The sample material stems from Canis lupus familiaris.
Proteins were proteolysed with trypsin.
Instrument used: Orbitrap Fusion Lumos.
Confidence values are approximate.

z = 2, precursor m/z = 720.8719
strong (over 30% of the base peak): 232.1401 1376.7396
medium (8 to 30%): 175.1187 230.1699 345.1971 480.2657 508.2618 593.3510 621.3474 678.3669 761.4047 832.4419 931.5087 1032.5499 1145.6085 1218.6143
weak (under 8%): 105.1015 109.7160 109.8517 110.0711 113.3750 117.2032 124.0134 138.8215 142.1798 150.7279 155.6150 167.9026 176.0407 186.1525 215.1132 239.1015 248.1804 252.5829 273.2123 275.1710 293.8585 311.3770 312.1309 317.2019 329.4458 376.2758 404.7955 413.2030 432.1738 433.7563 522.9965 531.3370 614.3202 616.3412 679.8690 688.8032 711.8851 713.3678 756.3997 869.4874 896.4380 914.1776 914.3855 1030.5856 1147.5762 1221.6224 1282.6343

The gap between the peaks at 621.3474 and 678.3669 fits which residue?
With a residue mass of 57.0215, glycine (G) matches the gap of 57.0195.

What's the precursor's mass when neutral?
1439.729 Da, where the mass equals 2 times (m/z − 1.00728).

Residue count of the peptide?
Length: 11 residues.

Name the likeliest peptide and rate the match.
[+229.1629]-DYIGM[+15.9949]AVVDGR
How sure: 99%

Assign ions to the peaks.
175.1187 [y1] | 215.1132 [y2-NH3] | 230.1699 [intact tag] | 232.1401 [y2] | 317.2019 [a1] | 345.1971 [b1] | 480.2657 [a2] | 508.2618 [b2] | 593.3510 [a3] | 616.3412 [y6] | 621.3474 [b3] | 678.3669 [b4] | 756.3997 [y8-CH4SO] | 761.4047 [b5-CH4SO] | 832.4419 [b6-CH4SO] | 869.4874 [y9-CH4SO] | 896.4380 [b6] | 931.5087 [b7-CH4SO] | 1032.5499 [y10-CH4SO] | 1145.6085 [b9-CH4SO]

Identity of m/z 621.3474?
The ion observed at m/z 621.3474 is b3. It represents the first 3 residues (DYI), charge 1+.

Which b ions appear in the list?
b1, b2, b3, b4 and b6.

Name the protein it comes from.
Laminin subunit alpha-3 (LAMA3, A0A8C0P419), residues 2450 to 2460 (other genes whose proteins hold it: 1).